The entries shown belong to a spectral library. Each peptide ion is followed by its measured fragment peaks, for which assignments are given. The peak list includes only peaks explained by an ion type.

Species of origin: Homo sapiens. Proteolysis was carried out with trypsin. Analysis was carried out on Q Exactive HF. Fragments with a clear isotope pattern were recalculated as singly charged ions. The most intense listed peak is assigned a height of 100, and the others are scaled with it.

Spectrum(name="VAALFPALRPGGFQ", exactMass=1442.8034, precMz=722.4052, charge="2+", mz=[147.08,157.13,169.10,171.11,185.13,212.10,233.16,242.15,256.16,261.16,327.24,332.19,355.23,403.23,438.28,505.24,845.46,925.49,942.52,1089.59,1202.66], intensity=[5,7,4,17,4,5,3,26,8,8,7,5,5,4,5,6,6,3,100,15,4], label=["y1","internal-AL-CO","internal-PA","b2","internal-AL","internal-PGG","internal-LF-CO","b3","internal-AAL","internal-LF","a4","internal-ALF","b4","internal-AALF","internal-PALR","y5","y8","y9-NH3","y9","y10","y11"])
Chance of being right: 90%

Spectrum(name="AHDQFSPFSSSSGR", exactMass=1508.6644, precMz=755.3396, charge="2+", mz=[175.12,181.11,209.10,306.12,324.13,452.19,719.82,824.39,911.42,1301.57], intensity=[55,22,100,13,36,16,13,51,73,70], label=["y1","a2","b2","b3-H2O","b3","b4","y13 2+","y8","y9","y12"])
Chance of being right: 99%